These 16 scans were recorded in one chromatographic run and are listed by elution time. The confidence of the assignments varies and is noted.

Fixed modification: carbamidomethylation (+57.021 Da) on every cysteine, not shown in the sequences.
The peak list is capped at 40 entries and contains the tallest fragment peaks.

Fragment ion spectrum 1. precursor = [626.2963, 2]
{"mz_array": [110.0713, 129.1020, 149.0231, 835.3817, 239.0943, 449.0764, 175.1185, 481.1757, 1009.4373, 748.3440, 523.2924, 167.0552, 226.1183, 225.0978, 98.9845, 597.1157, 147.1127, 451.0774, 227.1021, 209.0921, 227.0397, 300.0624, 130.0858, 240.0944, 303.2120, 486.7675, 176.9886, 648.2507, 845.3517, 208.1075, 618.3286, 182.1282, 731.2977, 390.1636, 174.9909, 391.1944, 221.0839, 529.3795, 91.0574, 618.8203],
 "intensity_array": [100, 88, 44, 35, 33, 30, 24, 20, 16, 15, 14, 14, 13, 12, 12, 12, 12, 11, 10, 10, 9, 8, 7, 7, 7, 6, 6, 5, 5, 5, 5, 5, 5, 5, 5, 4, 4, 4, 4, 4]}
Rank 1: KNPEYEETNK, tentative, 60%
Peak labels: 129.10 [y1-H2O], 130.09 [y1-NH3], 147.11 [y1], 226.12 [b2-NH3], 1009.44 [y8]

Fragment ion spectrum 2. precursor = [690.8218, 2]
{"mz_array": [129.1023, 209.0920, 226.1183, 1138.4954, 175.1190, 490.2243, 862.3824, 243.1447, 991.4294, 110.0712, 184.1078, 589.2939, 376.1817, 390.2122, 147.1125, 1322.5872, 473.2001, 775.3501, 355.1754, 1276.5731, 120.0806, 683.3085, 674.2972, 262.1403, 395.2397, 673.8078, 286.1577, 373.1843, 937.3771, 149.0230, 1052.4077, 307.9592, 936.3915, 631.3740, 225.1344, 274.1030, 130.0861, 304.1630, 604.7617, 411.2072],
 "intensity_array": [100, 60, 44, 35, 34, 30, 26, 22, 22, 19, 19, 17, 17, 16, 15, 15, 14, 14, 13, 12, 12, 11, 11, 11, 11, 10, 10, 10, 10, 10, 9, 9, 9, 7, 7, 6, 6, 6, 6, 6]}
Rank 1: NKFESGEVNNDK, firm, 99%
Backbone bonds with an ion: 9 of 11
Peak labels: 120.08 [imm. F], 129.10 [y1-H2O], 130.09 [y1-NH3], 147.11 [y1], 225.13 [b2-H2O], 226.12 [b2-NH3], 243.14 [b2], 262.14 [y2], 274.10 [internal ESG], 373.18 [b3-NH3], 376.18 [y3], 390.21 [b3], 473.20 [y4-NH3], 490.22 [y4], 589.29 [y5], 775.35 [y7], 862.38 [y8], 991.43 [y9], 1138.50 [y10]

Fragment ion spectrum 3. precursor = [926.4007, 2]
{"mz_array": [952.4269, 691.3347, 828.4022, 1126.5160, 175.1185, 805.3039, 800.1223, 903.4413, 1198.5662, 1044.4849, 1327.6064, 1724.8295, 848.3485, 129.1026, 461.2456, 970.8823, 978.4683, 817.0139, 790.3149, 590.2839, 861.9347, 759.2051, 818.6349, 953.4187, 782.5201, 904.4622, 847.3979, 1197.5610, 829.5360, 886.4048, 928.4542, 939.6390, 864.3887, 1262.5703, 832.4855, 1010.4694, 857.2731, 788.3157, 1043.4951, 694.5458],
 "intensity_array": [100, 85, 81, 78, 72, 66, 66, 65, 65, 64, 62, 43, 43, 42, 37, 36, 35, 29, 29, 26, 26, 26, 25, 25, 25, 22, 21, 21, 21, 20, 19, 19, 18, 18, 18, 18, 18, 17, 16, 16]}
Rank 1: GM[Oxidation]GSLEAM[Oxidation]SQHTESQAR, good, 90%
Backbone bonds with an ion: 6 of 16
Peak labels: 175.12 [y1], 461.25 [y4], 590.28 [y5], 691.33 [y6], 828.40 [y7], 1043.50 [y9], 1126.52 [y10-CH4SO], 1197.56 [y11-CH4SO]

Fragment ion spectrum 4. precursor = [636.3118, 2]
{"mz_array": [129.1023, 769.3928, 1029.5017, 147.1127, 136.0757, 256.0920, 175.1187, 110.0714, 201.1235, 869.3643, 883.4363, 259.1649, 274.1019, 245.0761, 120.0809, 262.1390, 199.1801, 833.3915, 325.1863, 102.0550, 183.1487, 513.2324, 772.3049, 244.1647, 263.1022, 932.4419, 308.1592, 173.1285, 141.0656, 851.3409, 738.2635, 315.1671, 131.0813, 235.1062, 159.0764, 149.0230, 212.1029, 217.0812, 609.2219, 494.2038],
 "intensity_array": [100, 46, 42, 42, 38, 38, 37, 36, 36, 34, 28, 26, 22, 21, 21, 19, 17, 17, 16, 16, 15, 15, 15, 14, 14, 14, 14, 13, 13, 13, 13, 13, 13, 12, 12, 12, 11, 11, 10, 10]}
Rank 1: NPLNPTNM[Oxidation]AAGR, good, 90%
Backbone bonds with an ion: 4 of 11
Peak labels: 175.12 [y1], 212.10 [b2], 308.16 [b3-NH3], 325.19 [b3], 769.39 [y8-CH4SO], 833.39 [y8], 883.44 [y9-CH4SO]

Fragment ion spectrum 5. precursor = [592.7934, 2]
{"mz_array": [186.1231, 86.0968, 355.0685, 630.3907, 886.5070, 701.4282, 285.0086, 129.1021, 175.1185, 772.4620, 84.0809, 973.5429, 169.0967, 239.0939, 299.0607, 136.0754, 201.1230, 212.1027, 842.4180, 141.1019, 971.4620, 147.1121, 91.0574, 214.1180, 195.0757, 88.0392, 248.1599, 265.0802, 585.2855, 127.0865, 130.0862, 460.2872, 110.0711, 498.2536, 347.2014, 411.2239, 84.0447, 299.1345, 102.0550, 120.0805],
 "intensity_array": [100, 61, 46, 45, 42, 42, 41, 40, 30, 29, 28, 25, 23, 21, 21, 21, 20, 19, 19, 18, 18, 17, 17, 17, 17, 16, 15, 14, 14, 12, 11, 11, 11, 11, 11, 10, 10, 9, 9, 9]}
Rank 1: NVEGSLSSYTK, firm, 99%
Backbone bonds with an ion: 7 of 10
Peak labels: 84.04 [imm. E-H2O], 84.08 [imm. K-NH3], 86.10 [imm. L/I], 102.06 [imm. E], 129.10 [y1-H2O], 130.09 [y1-NH3], 136.08 [imm. Y], 147.11 [y1], 186.12 [a2], 214.12 [b2], 248.16 [y2], 411.22 [y3], 498.25 [y4], 585.29 [y5], 842.42 [y8], 971.46 [y9]

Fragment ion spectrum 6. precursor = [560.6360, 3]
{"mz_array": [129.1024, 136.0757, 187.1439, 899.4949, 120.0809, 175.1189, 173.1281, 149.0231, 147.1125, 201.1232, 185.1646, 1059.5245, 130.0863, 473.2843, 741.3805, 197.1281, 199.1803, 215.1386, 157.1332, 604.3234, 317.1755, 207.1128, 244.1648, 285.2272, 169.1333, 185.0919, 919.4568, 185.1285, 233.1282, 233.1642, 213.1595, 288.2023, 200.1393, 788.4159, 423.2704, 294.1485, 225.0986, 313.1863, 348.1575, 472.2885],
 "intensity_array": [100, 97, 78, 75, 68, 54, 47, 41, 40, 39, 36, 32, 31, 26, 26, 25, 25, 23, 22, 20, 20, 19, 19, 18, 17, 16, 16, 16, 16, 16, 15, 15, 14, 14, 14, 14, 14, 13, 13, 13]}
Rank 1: VLAISHCPITDQGLR, good, 90%
Backbone bonds with an ion: 6 of 14
Peak labels: 175.12 [y1], 185.16 [a2], 213.16 [b2], 288.20 [y2], 473.28 [y4], 899.49 [y8], 1059.52 [y9]

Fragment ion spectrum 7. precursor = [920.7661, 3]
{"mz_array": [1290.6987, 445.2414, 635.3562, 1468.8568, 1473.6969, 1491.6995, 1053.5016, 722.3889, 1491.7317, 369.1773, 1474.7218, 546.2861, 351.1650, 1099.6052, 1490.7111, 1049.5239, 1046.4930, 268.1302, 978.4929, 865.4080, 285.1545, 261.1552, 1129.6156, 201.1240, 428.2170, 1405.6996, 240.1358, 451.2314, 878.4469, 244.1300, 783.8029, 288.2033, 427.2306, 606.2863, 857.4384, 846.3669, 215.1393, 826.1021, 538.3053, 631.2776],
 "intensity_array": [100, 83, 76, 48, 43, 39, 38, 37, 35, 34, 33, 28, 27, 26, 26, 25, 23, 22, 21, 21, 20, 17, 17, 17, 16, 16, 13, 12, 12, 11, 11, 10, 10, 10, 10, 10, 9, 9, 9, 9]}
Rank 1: QGVTIENNNYHPPDGYTTNVTPSNK, tentative, 60%
Peak labels: 244.13 [y2-NH3], 261.16 [y2], 268.13 [b3-NH3], 285.15 [b3], 369.18 [b4-NH3], 427.23 [y4-H2O], 428.22 [y4-NH3], 445.24 [y4], 546.29 [y5], 1473.70 [y14-NH3], 1490.71 [y14]

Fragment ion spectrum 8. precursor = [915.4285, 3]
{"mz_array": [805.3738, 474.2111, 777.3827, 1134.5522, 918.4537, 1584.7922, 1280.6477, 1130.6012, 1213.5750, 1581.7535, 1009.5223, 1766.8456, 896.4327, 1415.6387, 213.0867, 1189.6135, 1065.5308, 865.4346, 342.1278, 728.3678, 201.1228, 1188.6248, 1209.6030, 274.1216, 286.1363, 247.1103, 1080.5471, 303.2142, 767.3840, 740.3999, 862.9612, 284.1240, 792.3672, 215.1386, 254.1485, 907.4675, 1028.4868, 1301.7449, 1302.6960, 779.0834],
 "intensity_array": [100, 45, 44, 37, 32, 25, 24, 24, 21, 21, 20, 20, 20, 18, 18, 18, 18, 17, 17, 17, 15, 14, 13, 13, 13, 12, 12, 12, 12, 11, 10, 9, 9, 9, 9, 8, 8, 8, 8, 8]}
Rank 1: RGEMPPHIFSISDNAYHNM[Oxidation]LQDR, good, 90%
Backbone bonds with an ion: 7 of 22
Peak labels: 286.14 [b5 2+], 474.21 [b4], 728.37 [y6-CH4SO], 777.38 [a7], 792.37 [y6], 805.37 [b7], 918.45 [b8], 1028.49 [y8-CH4SO], 1065.53 [b9], 1134.55 [b10-H2O], 1213.58 [y10-CH4SO], 1581.75 [b14]

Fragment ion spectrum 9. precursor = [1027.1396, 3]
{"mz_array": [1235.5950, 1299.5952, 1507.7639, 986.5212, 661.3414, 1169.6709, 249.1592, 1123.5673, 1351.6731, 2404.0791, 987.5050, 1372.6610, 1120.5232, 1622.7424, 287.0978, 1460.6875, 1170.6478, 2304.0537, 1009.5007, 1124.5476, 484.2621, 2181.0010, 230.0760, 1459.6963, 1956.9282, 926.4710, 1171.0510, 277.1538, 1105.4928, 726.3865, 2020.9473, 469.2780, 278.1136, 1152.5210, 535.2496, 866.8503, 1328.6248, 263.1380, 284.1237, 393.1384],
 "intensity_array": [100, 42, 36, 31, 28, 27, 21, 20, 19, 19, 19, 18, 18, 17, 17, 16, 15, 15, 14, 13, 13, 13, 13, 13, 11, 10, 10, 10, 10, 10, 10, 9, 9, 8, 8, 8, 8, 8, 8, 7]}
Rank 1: IYNDGITGPEGYLYSHPEM[Oxidation]AEIEATHR, tentative, 60%
Peak labels: 249.16 [a2], 277.15 [b2], 484.26 [y4], 726.39 [y6], 926.47 [y8], 1009.50 [y9-CH4SO], 1235.60 [y11-CH4SO], 1299.60 [y11], 1372.66 [y12-CH4SO], 1459.70 [y13-CH4SO], 1460.69 [y13-CH4SO isotope], 1622.74 [y14-CH4SO], 2404.08 [y21]
Looks chimeric with: YVATLGVEVHPLDFHTTR (2+), giving 263.14 [b2], 661.34 [y5], 1123.57 [y9], 1351.67 [y11], 1507.76 [y13]

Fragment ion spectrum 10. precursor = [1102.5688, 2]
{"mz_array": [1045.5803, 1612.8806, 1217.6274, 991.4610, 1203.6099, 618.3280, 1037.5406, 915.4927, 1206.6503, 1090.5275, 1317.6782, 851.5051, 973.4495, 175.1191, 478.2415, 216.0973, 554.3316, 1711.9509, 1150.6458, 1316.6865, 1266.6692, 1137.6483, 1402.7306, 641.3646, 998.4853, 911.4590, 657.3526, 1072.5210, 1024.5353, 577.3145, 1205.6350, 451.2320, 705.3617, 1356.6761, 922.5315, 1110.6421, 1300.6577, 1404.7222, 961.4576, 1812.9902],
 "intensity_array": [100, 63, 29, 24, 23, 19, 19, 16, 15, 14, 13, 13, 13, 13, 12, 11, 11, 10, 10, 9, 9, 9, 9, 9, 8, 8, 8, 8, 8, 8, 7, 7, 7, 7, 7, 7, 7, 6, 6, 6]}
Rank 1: TLTNLEEHEILTSSGLYQR, good, 90%
Backbone bonds with an ion: 4 of 18
Peak labels: 175.12 [y1], 705.36 [y6-H2O], 911.46 [y8], 1024.54 [y9], 1266.67 [y11]

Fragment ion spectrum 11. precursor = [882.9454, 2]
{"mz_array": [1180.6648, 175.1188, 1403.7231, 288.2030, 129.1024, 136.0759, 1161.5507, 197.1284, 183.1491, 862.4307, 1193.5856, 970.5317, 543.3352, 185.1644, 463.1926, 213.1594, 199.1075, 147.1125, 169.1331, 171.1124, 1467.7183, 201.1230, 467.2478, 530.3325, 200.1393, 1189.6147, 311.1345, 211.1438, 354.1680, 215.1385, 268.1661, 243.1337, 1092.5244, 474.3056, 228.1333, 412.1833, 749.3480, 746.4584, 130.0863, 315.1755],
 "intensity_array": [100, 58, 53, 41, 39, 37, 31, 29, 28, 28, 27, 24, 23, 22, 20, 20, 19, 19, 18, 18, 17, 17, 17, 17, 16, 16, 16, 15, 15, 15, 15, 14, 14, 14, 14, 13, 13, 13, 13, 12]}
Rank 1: TPVPITFM[Oxidation]GTDDSIVR, good, 90%
Backbone bonds with an ion: 5 of 15
Peak labels: 171.11 [a2], 175.12 [y1], 199.11 [b2], 474.31 [y4], 862.43 [y8], 1193.59 [y11-CH4SO], 1403.72 [y13-CH4SO], 1467.72 [y13]

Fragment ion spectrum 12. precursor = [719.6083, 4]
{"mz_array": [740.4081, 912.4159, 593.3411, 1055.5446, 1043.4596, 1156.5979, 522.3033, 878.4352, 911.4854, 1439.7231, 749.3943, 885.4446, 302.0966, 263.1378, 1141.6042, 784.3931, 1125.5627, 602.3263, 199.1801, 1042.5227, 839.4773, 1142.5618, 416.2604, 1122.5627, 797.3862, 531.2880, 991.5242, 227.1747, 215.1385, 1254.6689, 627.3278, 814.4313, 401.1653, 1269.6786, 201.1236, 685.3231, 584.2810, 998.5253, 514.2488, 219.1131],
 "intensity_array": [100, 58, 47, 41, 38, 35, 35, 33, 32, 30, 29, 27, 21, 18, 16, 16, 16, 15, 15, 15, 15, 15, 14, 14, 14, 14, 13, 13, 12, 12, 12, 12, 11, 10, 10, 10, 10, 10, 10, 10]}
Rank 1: WKAPSKPGEPFVDWQMLEFADIQR, good, 90%
Backbone bonds with an ion: 8 of 23
Peak labels: 416.26 [y3], 531.29 [y4], 602.33 [y5], 749.39 [y6], 878.44 [y7], 991.52 [y8], 1122.56 [y9], 1439.72 [b13]

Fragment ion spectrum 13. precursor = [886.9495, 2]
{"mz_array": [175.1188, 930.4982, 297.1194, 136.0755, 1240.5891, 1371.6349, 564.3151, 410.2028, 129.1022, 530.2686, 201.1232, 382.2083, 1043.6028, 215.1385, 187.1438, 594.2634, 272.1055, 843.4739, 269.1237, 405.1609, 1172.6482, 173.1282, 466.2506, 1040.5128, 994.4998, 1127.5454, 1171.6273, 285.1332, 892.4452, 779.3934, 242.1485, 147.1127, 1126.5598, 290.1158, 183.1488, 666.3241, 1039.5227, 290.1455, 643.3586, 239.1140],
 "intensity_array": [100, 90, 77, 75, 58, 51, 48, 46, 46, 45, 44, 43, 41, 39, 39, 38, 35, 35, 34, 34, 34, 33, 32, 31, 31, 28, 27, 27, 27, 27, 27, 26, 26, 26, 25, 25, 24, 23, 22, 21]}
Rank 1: [Gln->pyro-Glu]-QGGALQQLSSLLGQSM[Oxidation]R, good, 90%
Backbone bonds with an ion: 6 of 16
Peak labels: 175.12 [y1], 242.15 [internal GAL], 269.12 [a4], 297.12 [b4], 382.21 [a5], 410.20 [b5], 530.27 [y5-CH4SO], 594.26 [y5], 666.32 [b7], 930.50 [y9-CH4SO], 994.50 [y9]

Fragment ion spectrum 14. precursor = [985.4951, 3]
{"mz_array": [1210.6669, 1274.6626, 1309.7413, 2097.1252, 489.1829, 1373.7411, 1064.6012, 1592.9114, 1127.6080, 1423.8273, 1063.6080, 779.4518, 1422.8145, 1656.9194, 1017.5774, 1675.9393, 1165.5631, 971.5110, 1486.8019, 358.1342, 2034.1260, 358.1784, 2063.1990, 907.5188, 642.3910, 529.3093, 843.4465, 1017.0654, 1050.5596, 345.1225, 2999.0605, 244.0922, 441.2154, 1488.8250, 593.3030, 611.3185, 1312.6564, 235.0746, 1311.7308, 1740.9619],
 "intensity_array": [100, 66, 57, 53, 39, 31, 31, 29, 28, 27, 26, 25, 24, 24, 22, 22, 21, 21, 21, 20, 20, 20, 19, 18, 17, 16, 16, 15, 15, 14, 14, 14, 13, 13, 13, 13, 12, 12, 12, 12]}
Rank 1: ENNIKPVVDYIDNQFENYLQEELK, tentative, 60%
Peak labels: 244.09 [b2], 358.13 [b3], 1165.56 [y9], 1312.66 [y10]

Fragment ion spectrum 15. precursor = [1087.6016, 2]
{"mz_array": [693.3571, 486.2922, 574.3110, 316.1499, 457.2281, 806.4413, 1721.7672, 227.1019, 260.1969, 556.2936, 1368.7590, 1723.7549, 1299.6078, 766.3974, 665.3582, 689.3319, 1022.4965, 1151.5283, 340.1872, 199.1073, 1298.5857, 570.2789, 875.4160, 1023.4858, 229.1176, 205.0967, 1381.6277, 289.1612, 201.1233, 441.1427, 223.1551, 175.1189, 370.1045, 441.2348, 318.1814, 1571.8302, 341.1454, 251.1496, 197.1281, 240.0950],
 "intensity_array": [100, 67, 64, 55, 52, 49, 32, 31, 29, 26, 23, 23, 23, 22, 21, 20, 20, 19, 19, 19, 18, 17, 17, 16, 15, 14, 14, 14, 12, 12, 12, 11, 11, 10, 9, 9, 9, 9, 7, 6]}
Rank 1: [Acetyl]-VSLDVHLPTIEELTVPELK, good, 90%
Backbone bonds with an ion: 7 of 18
Peak labels: 201.12 [a2], 229.12 [b2], 260.20 [y2], 316.15 [internal SLD], 340.19 [internal PEL], 441.23 [internal PTIE], 457.23 [b4], 486.29 [y4], 556.29 [b5], 570.28 [internal PTIEE], 665.36 [a6], 693.36 [b6], 806.44 [b7], 1368.76 [y12], 1571.83 [b14-H2O]
Looks chimeric with: FGIAPENM[Oxidation]FEFWDWVGGR (2+), giving 175.12 [y1], 205.10 [b2], 289.16 [y3], 318.18 [b3], 574.31 [y5], 689.33 [y6], 875.42 [y7], 1151.53 [y9], 1298.59 [y10]

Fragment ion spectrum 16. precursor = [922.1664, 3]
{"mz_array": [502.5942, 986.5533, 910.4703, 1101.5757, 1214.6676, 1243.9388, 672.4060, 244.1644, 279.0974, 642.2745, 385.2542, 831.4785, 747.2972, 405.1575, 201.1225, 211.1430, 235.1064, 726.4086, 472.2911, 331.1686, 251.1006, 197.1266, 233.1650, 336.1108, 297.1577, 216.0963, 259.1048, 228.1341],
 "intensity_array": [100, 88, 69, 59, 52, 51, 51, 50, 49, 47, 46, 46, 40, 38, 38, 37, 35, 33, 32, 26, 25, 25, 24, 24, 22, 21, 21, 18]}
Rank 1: TTSDLLLVMSNLYVLDGGSLSLSPLR, good, 90%
Backbone bonds with an ion: 7 of 25
Peak labels: 228.13 [y4-NH3 2+], 385.25 [y3], 405.16 [b4], 472.29 [y4], 672.41 [y6], 726.41 [b7-H2O], 986.55 [y10], 1101.58 [y11], 1214.67 [y12]

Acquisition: Species sampled: Schistosoma mansoni. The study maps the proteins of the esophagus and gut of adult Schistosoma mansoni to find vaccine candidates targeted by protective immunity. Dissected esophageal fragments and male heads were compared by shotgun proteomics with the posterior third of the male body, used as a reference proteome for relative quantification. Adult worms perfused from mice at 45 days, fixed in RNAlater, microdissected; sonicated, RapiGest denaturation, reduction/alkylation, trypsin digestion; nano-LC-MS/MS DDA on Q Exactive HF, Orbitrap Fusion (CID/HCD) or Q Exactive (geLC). Conditions of this sample: material: male posterior third (back end); time: adult, 45 days after mouse infection; sex: male. Peptides were generated by digestion with trypsin.